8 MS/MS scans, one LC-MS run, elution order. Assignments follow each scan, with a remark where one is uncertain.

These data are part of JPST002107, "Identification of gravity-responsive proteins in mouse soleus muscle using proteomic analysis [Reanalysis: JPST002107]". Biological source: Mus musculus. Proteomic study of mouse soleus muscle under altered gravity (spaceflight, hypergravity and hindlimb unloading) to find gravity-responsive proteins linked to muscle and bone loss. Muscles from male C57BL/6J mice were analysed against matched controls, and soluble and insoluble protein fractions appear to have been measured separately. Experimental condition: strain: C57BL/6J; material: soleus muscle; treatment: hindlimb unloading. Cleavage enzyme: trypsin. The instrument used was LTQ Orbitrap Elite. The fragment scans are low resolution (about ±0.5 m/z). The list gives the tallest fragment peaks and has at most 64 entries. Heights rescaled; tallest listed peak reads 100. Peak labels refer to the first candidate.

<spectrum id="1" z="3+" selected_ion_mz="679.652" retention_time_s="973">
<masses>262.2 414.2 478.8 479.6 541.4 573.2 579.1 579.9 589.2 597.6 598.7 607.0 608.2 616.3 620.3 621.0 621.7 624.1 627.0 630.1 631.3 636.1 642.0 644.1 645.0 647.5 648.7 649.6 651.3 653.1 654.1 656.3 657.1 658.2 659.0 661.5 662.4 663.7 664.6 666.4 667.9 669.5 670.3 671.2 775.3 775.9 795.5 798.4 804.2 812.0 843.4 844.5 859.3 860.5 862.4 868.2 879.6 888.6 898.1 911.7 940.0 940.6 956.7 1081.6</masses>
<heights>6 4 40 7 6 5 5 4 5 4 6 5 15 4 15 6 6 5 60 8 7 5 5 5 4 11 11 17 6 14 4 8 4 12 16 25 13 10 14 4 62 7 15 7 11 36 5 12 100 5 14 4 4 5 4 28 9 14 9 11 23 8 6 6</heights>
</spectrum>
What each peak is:
- 262.2: y2
- 414.2: b5-17
- 478.8: y9^2
- 541.4: b12^2
- 608.2: y18^3
- 620.3: y12^2
- 627.0: y19^3
- 648.7: y13^2
- 775.3: y15^2
- 798.4: b9
- 804.2: y16^2
- 843.4: y8
- 844.5: y8 iso1
- 868.2: y17^2
- 879.6: b19-18^2
- 888.6: b19^2
- 911.7: y18^2
- 940.0: y19^2
- 956.7: y9
- 1081.6: b12
Proposed peptide: GTGSQGPRGP[Oxidation]P[Oxidation]GP[Oxidation]P[Oxidation]GPQGESR (favoured)

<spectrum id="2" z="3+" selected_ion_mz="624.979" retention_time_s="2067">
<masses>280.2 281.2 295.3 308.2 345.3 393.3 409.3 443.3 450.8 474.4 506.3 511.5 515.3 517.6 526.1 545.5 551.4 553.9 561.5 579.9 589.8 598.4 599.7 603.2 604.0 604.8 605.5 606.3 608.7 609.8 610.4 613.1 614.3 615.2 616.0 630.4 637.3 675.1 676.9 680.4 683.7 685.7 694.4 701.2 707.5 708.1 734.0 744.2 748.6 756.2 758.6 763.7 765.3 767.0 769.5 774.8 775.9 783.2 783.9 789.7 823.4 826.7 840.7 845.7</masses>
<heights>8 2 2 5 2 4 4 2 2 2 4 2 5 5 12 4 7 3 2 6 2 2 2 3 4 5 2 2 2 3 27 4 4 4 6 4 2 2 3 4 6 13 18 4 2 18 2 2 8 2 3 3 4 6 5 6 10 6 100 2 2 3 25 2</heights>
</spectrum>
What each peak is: nothing assigned
Proposed peptide: unknown

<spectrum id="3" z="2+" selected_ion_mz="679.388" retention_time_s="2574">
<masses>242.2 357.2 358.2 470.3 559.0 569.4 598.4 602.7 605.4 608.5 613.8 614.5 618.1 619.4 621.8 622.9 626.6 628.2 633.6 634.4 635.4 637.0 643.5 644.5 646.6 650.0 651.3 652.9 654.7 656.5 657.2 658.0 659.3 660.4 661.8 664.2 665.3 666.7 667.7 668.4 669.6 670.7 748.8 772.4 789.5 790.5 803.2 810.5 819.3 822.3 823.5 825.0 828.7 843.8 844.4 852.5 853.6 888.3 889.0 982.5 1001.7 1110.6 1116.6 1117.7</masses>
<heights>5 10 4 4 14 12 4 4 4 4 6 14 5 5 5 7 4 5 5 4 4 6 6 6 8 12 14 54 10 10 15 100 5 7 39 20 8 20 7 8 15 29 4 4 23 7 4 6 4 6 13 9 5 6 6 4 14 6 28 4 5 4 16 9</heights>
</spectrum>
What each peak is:
- 242.2: b2
- 357.2: b3
- 470.3: b4
- 559.0: y9^2
- 569.4: b5
- 622.9: y10^2
- 656.5: y5-18 or a6
- 670.7: precursor-18^2
- 772.4: y6-17
- 789.5: y6
- 790.5: y6 iso1
- 852.5: b7-17
- 982.5: b8
- 1001.7: y8
- 1110.6: b9
- 1116.6: y9
- 1117.7: y9 iso1
Proposed peptide: LQDLVDK[Carbamidomethyl]LQTK (favoured); alternatively LQDLVD[Carbamidomethyl]KLQTK (outside chance)

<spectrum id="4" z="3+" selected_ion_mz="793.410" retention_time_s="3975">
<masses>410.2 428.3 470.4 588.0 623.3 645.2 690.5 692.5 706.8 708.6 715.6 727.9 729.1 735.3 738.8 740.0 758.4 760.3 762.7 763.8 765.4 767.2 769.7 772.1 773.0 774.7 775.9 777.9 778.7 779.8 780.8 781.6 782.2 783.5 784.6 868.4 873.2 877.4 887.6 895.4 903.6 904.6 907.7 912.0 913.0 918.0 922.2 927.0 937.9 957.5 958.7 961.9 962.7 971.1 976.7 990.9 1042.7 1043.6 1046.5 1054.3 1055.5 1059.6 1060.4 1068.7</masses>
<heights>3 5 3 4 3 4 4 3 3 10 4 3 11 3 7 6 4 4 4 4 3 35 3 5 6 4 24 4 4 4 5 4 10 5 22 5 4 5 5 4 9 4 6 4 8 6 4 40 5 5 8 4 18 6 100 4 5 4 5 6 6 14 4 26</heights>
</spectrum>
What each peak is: nothing assigned
Proposed peptide: none found

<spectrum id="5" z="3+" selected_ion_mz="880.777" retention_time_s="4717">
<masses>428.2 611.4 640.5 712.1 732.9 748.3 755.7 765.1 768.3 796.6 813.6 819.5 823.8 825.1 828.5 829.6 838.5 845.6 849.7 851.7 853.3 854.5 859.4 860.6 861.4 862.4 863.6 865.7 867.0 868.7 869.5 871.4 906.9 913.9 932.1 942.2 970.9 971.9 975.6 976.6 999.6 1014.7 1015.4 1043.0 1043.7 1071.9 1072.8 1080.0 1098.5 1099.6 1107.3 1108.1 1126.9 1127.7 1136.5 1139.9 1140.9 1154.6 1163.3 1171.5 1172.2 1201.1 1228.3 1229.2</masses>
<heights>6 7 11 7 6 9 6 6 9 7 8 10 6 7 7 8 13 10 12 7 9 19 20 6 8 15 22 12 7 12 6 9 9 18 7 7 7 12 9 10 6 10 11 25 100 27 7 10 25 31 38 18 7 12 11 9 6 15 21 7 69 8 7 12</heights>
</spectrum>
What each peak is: nothing assigned
Proposed peptide: unidentified

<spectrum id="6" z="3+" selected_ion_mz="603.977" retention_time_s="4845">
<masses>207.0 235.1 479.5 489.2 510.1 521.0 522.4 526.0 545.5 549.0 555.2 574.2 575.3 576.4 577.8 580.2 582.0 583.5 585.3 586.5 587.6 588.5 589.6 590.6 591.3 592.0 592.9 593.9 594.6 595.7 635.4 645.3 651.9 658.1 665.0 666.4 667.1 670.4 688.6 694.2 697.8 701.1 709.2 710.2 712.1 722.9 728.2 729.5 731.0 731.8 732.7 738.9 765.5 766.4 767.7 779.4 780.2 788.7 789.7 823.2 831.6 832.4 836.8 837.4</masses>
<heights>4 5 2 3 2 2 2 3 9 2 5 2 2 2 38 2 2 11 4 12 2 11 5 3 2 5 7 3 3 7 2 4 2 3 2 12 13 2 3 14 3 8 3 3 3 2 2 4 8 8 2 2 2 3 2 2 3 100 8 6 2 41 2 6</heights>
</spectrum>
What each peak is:
- 235.1: b2
- 545.5: y10^2
- 666.4: y12^2
- 731.0: y13^2
- 731.8: b14-18^2 or b14-17^2
- 788.7: y14^2
- 832.4: y15^2
Proposed peptide: FSN[Deamidated]EEIAMATVTALRR (uncertain)

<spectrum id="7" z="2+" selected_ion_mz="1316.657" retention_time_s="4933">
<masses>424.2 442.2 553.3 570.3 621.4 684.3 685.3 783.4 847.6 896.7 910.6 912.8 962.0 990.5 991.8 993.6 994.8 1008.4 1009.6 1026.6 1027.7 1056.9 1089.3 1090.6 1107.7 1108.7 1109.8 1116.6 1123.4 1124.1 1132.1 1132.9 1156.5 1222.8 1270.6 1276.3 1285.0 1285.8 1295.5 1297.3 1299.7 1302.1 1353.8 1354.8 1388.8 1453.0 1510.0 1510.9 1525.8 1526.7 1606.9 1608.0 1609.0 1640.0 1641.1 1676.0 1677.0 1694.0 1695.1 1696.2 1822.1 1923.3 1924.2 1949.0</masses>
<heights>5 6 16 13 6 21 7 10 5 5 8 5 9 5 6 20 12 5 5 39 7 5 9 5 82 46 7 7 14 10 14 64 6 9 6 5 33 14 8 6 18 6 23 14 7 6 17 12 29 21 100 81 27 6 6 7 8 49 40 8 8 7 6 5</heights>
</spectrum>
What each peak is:
- 553.3: y4 or a5
- 684.3: y5
- 685.3: y5 iso1
- 783.4: y6 or a7
- 847.6: y15^2
- 896.7: y7
- 962.0: y17^2
- 993.6: y8
- 994.8: y8 iso1
- 1008.4: b9-18
- 1026.6: b9
- 1027.7: b9 iso1
- 1090.6: y9-17
- 1107.7: y9
- 1108.7: y9 iso1
- 1123.4: b10
- 1132.1: y20^2
- 1222.8: y10
- 1353.8: y11
- 1354.8: y11 iso1
- 1453.0: y12
- 1510.0: y13
- 1510.9: y13 iso1
- 1525.8: b14
- 1526.7: b14 iso1
- 1606.9: y14
- 1608.0: y14 iso1
- 1640.0: b15
- 1641.1: b15 iso1
- 1676.0: y15-18
- 1677.0: y15-17
- 1694.0: y15
- 1695.1: y15 iso1
- 1822.1: y16
- 1949.0: b18
Proposed peptide: C[Pyro-carbamidomethyl]IIPNETKSPGVMDNPLVMHQLR (favoured)

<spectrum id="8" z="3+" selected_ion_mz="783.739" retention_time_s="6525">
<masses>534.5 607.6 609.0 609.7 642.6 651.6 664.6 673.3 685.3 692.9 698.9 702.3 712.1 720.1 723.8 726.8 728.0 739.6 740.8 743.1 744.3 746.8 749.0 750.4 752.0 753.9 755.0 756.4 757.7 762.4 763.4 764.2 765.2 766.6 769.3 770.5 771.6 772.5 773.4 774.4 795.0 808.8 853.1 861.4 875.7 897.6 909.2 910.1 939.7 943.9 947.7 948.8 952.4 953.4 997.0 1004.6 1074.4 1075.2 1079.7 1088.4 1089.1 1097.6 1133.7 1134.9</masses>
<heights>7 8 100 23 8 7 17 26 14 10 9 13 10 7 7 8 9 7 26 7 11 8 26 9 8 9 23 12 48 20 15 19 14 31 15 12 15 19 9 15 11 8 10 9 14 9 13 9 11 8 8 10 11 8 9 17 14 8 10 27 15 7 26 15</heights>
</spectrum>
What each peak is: nothing assigned
Proposed peptide: no confident match